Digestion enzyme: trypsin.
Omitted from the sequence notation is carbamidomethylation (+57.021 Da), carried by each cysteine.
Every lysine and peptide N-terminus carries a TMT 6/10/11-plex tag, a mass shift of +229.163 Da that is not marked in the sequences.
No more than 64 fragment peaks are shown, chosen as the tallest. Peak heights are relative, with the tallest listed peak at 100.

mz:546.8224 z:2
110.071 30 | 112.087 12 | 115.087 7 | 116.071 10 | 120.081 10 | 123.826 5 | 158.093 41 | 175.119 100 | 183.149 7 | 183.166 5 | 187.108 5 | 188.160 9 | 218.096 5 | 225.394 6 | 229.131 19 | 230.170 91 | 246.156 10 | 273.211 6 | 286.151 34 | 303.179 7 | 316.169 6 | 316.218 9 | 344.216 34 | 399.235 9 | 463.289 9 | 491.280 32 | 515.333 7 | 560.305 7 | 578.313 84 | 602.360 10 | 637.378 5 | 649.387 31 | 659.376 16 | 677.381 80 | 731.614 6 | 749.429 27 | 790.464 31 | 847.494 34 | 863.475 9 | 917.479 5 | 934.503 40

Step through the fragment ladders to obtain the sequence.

The 2+ precursor at m/z 546.8224 corresponds to a neutral mass of 1091.630 Da.

Take water plus a proton (19.018) as the start and read the y series from the C-terminus:
y1 175.119: +156.101 = R
y2 246.156: +71.037 = A
y3 303.179: +57.023 = G
y5 515.333: +212.154 = a gap consistent with L/I + V
y6 602.360: +87.027 = S
y7 749.429: +147.069 = F
Taking the last y ion from MH+ leaves 343.21 = N with the terminal +229.16

With a proton (1.007) as the starting point, the b ladder from the N-terminus reads:
b1 344.216: +343.209 = N with the terminal +229.16
b2 491.280: +147.064 = F
b3 578.313: +87.033 = S
b4 677.381: +99.068 = V
b5 790.464: +113.083 = L/I
b6 847.494: +57.030 = G
Last b ion to whole peptide (MH+, less water): 227.13 = a gap consistent with A + R, or L/I + N, or Q + V

NFSVIGAR, calculated mass 1091.629 Da, is the peptide that was matched. The ladders do not distinguish L from I.

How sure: very strong
What each peak is: 112.087 R-NH3 immonium, 120.081 F immonium, 158.093 y1-NH3, 175.119 y1, 187.108 SV internal, 229.131 y2-NH3, 230.170 tag ion, 246.156 y2, 286.151 y3-NH3, 303.179 y3, 316.218 a1, 344.216 b1, 399.235 y4-NH3, 463.289 a2, 491.280 b2, 515.333 y5, 560.305 b3-H2O, 578.313 b3, 602.360 y6, 649.387 a4, 659.376 b4-H2O, 677.381 b4, 749.429 y7, 790.464 b5, 847.494 b6